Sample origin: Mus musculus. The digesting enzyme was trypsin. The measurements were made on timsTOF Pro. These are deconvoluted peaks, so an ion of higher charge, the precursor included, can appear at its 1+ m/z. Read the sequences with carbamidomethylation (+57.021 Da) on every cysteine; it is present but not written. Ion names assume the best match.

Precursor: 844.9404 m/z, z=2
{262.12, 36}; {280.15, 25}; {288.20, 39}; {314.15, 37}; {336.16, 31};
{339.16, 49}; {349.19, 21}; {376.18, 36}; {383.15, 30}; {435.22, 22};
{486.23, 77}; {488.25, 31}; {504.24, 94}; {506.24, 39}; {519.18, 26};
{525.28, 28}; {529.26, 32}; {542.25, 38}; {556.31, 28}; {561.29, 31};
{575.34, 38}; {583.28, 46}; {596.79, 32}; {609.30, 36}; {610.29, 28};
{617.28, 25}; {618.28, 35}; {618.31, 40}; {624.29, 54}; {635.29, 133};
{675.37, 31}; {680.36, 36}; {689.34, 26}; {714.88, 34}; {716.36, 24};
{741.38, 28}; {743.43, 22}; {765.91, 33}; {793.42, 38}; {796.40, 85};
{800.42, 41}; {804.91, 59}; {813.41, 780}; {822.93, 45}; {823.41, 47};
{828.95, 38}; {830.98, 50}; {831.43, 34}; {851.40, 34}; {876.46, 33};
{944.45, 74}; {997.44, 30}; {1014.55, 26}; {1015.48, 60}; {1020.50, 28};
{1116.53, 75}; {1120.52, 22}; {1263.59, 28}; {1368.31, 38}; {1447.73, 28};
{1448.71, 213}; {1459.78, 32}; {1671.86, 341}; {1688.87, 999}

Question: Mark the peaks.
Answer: y2+ at 288.20, y6+ at 716.36, y7+ at 813.41, y8+ at 944.45, y9+ at 1015.48, y10+ at 1116.53, y11+ at 1263.59, b8+ at 876.46, b5-NH3+ at 556.31, p+ at 1688.87, int PSFTA at 504.24

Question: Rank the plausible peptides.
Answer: LKPSFTAMPSPEDLR (high, 99%)

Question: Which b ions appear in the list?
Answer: b8.